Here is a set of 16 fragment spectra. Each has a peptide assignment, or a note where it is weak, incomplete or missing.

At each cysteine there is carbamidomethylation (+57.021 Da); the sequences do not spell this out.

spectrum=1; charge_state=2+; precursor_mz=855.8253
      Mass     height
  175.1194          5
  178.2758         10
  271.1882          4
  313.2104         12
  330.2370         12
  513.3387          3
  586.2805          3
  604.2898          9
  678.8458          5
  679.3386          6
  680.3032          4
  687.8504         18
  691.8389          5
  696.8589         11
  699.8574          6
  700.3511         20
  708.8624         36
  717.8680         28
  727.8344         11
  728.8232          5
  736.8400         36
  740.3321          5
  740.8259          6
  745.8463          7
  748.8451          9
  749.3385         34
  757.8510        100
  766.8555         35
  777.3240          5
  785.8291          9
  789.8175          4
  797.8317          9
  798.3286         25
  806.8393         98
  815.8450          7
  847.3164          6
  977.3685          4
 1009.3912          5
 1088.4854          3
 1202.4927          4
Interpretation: no peptide assigned

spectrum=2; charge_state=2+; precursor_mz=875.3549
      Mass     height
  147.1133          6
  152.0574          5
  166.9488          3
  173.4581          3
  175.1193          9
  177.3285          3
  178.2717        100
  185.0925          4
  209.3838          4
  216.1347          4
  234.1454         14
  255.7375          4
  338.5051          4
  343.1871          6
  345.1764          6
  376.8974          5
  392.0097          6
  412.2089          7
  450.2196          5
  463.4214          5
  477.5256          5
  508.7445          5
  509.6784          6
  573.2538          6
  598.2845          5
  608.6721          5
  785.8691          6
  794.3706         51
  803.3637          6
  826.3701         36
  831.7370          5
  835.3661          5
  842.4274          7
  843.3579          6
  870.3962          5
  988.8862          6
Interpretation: RWS[+79.9663]WGGSAM[+15.9949]ANSESK (80%) / RWSWGGS[+79.9663]AM[+15.9949]ANSESK (15%)
The doubt is over which residue is modified.
Peak identities, assuming the first: {"147.1133": "y1", "216.1347": "y2-H2O", "234.1454": "y2", "343.1871": "b2", "345.1764": "y3-H2O", "412.2089": "b3-H3PO4", "450.2196": "y4", "598.2845": "b4-H3PO4", "826.3701": "precursor-H3PO4++", "835.3661": "y8-H2O", "843.3579": "precursor-CH4SO++", "870.3962": "b8-H3PO4"}

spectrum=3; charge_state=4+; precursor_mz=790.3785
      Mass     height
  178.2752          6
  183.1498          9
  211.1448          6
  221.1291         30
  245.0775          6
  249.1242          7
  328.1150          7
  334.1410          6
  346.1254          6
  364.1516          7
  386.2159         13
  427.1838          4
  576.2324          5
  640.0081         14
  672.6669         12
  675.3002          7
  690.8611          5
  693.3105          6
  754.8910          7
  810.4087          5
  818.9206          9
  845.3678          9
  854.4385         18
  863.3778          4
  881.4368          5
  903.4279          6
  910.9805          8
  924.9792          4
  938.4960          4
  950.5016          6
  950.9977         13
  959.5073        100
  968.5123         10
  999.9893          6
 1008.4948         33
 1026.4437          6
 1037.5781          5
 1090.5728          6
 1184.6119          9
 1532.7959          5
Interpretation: no confident match

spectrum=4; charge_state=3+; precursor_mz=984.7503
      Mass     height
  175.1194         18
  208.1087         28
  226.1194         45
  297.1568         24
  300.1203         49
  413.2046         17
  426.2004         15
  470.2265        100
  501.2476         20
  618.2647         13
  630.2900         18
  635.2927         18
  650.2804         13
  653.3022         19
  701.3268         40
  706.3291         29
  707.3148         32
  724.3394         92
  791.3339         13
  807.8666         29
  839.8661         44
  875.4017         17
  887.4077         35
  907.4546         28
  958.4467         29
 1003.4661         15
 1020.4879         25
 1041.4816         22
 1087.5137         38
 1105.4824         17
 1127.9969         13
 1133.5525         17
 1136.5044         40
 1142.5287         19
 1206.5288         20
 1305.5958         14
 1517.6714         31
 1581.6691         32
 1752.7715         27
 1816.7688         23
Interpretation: QSHAASAAPQASS[+79.9663]PPDYTM[+15.9949]AWAEYYR (70%) / QSHAASAAPQAS[+79.9663]SPPDYTM[+15.9949]AWAEYYR (30%)
The doubt is over which residue is modified.
Peak identities, assuming the first: {"175.1194": "y1", "226.1194": "int PQ", "297.1568": "int APQ", "501.2476": "y3", "630.2900": "y4", "635.2927": "b7-H2O", "653.3022": "b7", "701.3268": "y5", "706.3291": "b8-H2O", "707.3148": "b8-NH3", "724.3394": "b8", "791.3339": "y12++", "807.8666": "y13-CH4SO++", "839.8661": "y13++", "875.4017": "b18-H3PO4++", "887.4077": "y6", "958.4467": "y7", "1003.4661": "b11-NH3", "1020.4879": "b11", "1041.4816": "y8-CH4SO", "1105.4824": "y8", "1142.5287": "y9-CH4SO", "1206.5288": "y9", "1305.5958": "y10-CH4SO", "1517.6714": "y12-CH4SO", "1581.6691": "y12"}

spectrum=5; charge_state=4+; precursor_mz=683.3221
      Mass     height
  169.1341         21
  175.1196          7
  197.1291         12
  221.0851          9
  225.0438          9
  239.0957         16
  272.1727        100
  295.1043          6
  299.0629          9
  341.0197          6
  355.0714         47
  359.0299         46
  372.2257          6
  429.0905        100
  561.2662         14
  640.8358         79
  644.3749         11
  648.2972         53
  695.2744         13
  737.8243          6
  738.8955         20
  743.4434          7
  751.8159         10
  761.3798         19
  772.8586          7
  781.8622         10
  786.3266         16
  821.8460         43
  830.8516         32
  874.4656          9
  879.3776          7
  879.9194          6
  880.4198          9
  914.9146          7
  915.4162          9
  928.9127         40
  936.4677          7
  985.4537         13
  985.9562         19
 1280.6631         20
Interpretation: unidentified

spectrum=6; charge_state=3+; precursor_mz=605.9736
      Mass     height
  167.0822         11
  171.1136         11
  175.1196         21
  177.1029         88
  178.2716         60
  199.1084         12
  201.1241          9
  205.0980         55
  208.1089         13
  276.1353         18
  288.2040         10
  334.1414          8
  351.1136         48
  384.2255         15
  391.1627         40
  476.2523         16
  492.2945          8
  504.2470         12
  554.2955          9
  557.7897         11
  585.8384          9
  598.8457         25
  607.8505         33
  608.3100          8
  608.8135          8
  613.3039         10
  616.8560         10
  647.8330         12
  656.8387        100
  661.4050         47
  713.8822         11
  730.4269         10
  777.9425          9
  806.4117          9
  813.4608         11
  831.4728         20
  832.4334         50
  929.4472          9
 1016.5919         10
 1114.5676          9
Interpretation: GFADIPTGKTS[+79.9663]PYILR (95%)
Peak identities: {"171.1136": "int PT-CO", "175.1196": "y1", "177.1029": "a2", "199.1084": "int PT", "205.0980": "b2", "276.1353": "b3", "288.2040": "y2", "334.1414": "int FAD", "384.2255": "int PTGK", "391.1627": "b4", "476.2523": "a5", "504.2470": "b5", "557.7897": "y9++", "607.8505": "y11-H3PO4++", "608.3100": "y10++", "608.8135": "y10++ isotope", "647.8330": "y11-H2O++", "656.8387": "y11++", "661.4050": "y5", "730.4269": "y6-H3PO4", "806.4117": "y14++", "831.4728": "y7-H3PO4", "929.4472": "y7", "1016.5919": "y9-H3PO4", "1114.5676": "y9"}

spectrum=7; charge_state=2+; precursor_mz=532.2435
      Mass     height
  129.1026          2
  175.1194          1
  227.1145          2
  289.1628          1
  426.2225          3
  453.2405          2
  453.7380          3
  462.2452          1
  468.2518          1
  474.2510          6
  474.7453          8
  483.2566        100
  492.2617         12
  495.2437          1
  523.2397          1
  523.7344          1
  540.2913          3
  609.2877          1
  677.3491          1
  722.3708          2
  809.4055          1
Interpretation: SRLNS[+79.9663]HGGR (99%)
Peak identities: {"175.1194": "y1", "227.1145": "b2-NH3", "289.1628": "y3", "426.2225": "y4", "453.2405": "b4-H2O", "483.2566": "precursor-H3PO4++", "495.2437": "y5-H3PO4", "523.2397": "precursor-H2O++", "523.7344": "precursor-NH3++", "540.2913": "b5-H3PO4", "609.2877": "y6-H3PO4", "677.3491": "b6-H3PO4", "722.3708": "y7-H3PO4"}

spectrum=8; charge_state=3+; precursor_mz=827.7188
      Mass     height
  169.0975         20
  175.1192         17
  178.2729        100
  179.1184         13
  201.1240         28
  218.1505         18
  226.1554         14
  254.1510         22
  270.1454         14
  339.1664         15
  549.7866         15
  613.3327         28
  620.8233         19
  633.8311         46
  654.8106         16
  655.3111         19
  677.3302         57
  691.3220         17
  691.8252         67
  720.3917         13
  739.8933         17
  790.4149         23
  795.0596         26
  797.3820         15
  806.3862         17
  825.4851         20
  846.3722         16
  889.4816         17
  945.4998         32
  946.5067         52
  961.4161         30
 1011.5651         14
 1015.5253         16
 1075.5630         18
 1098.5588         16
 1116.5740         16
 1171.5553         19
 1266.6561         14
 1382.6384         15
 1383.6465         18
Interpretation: not identified

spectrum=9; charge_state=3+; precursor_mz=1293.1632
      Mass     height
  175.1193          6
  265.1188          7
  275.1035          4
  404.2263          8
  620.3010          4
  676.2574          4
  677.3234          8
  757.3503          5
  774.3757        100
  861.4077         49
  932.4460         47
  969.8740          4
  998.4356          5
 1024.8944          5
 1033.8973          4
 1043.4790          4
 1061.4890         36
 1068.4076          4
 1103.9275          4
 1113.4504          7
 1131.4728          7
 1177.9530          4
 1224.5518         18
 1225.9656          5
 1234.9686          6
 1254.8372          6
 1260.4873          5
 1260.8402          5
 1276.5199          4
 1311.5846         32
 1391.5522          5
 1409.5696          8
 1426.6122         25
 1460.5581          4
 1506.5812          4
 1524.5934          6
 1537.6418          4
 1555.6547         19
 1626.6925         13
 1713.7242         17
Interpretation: EYGSQEGKHDYDDS[+79.9663]SEEQSAEDSYEASPGSETQR (60%) / EYGSQEGKHDYDDSS[+79.9663]EEQSAEDSYEASPGSETQR (35%)
The doubt is over which residue is modified.
Peak identities, assuming the first: {"175.1193": "y1", "265.1188": "a2", "275.1035": "b2-H2O", "404.2263": "y3", "620.3010": "y5", "676.2574": "b6-H2O", "677.3234": "y6", "757.3503": "y7-NH3", "774.3757": "y7", "861.4077": "y8", "932.4460": "y9", "969.8740": "b17-H3PO4++", "998.4356": "b9-H2O", "1033.8973": "b18-H3PO4++", "1043.4790": "y10-H2O", "1061.4890": "y10", "1131.4728": "b10", "1224.5518": "y11", "1225.9656": "y22-H2O++", "1234.9686": "y22++", "1276.5199": "b11-H2O", "1311.5846": "y12", "1391.5522": "b12-H2O", "1409.5696": "b12", "1426.6122": "y13", "1506.5812": "b13-H2O", "1524.5934": "b13", "1537.6418": "y14-H2O", "1555.6547": "y14", "1626.6925": "y15", "1713.7242": "y16"}

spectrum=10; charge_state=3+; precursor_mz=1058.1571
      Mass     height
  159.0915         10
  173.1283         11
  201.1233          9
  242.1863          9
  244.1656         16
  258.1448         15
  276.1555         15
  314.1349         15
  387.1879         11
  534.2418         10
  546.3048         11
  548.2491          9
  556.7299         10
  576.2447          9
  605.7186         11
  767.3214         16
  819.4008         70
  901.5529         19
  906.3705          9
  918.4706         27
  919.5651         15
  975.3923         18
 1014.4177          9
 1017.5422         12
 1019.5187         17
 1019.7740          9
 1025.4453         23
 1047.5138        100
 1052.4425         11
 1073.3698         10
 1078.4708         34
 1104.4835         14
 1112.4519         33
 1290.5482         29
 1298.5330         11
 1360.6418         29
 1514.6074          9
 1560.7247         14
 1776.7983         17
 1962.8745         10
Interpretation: no peptide assigned

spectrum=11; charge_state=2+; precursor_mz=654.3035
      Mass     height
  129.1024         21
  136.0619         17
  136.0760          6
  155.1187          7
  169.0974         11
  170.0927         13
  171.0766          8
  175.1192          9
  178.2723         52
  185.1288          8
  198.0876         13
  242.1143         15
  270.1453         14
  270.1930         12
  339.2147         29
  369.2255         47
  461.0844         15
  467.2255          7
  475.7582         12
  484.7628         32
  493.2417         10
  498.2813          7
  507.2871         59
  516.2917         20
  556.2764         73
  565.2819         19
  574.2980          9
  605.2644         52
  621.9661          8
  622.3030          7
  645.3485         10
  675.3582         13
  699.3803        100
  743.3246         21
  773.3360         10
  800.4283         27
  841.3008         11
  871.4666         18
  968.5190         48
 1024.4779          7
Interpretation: TS[+79.9663]APATPEIQGR (60%) / T[+79.9663]SAPATPEIQGR (35%)
The doubt is over which residue is modified.
Peak identities, assuming the first: {"171.0766": "b2-H3PO4", "175.1192": "y1", "242.1143": "b3-H3PO4", "270.1453": "int PAT", "475.7582": "y9-H2O++", "484.7628": "y9++", "699.3803": "y6", "800.4283": "y7", "871.4666": "y8", "968.5190": "y9"}

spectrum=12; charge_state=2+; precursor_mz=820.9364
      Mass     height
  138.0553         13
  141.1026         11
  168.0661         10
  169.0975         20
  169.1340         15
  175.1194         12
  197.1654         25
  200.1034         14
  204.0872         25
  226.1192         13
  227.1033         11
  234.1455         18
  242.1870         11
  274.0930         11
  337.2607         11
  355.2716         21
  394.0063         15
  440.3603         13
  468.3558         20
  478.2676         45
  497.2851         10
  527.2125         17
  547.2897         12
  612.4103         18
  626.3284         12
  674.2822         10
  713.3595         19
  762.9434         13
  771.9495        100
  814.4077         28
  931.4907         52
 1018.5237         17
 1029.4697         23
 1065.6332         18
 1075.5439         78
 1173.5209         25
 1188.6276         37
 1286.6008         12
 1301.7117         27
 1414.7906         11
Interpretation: KLLLGSPSSLS[+79.9663]PFSK (90%)
Peak identities: {"234.1455": "y2", "242.1870": "b2", "337.2607": "b3-H2O", "355.2716": "b3", "440.3603": "a4", "468.3558": "b4", "478.2676": "y4", "547.2897": "y5-H3PO4", "612.4103": "b6", "771.9495": "precursor-H3PO4++", "931.4907": "y9-H3PO4", "1018.5237": "y10-H3PO4", "1029.4697": "y9", "1065.6332": "b11-H3PO4", "1075.5439": "y11-H3PO4", "1173.5209": "y11", "1188.6276": "y12-H3PO4", "1286.6008": "y12", "1301.7117": "y13-H3PO4", "1414.7906": "y14-H3PO4"}

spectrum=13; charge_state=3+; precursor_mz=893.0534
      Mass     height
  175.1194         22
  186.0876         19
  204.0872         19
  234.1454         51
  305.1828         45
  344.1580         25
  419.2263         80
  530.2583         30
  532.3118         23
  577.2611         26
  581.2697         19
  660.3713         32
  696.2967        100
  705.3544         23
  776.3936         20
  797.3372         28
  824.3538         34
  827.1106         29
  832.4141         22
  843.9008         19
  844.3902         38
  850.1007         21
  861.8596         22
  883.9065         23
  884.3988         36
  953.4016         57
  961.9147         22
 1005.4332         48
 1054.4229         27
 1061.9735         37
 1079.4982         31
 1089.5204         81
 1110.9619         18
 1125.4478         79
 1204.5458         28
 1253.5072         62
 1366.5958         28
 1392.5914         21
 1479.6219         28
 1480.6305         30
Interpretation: ASQGLLSSIENSES[+79.9663]DSSEAKEEGSR (65%) / ASQGLLSSIENS[+79.9663]ESDSSEAKEEGSR (30%)
The doubt is over which residue is modified.
Peak identities, assuming the first: {"175.1194": "y1", "344.1580": "b4", "577.2611": "y5", "705.3544": "y6", "776.3936": "y7", "797.3372": "y15-H3PO4++", "861.8596": "y16-H3PO4++", "961.9147": "y18-H3PO4++", "1005.4332": "y19-H3PO4++", "1054.4229": "y19++", "1061.9735": "y20-H3PO4++", "1079.4982": "y10", "1110.9619": "y20++", "1392.5914": "y13-H3PO4", "1479.6219": "y14-H3PO4", "1480.6305": "y14-H3PO4 isotope"}

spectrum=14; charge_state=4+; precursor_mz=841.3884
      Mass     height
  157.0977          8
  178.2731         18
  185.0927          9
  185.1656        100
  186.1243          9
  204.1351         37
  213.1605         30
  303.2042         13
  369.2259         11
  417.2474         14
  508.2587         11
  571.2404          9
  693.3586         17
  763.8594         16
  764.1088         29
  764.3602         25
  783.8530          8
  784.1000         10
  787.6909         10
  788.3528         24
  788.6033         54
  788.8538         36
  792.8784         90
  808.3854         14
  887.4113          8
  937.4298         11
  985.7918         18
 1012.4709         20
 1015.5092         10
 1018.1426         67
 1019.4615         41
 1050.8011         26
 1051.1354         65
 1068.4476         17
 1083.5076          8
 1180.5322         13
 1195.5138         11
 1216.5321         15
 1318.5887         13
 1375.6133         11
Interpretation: not identified

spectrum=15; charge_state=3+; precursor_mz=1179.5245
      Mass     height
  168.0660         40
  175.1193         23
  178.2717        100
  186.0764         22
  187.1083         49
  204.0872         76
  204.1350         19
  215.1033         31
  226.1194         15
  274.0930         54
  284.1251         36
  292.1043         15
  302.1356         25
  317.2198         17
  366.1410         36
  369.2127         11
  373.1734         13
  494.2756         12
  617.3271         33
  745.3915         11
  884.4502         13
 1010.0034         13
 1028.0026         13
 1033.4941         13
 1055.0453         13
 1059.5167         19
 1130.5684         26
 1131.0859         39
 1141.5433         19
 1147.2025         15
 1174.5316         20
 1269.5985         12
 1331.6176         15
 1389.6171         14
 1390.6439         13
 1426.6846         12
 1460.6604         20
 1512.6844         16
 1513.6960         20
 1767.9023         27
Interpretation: not identified

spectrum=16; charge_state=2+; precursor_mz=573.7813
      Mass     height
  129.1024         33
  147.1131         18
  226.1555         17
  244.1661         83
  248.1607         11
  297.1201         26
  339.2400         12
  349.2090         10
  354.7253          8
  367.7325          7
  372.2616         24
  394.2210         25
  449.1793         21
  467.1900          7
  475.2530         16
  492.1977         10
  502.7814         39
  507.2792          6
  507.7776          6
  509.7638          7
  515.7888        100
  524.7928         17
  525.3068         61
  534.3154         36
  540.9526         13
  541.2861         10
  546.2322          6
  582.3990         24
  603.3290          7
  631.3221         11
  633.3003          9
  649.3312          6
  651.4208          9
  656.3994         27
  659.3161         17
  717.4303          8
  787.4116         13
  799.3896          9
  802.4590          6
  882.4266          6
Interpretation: no peptide assigned

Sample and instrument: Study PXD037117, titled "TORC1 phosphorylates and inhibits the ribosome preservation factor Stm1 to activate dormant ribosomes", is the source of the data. The study's record names Saccharomyces cerevisiae and Homo sapiens. Recorded on Orbitrap Fusion Lumos.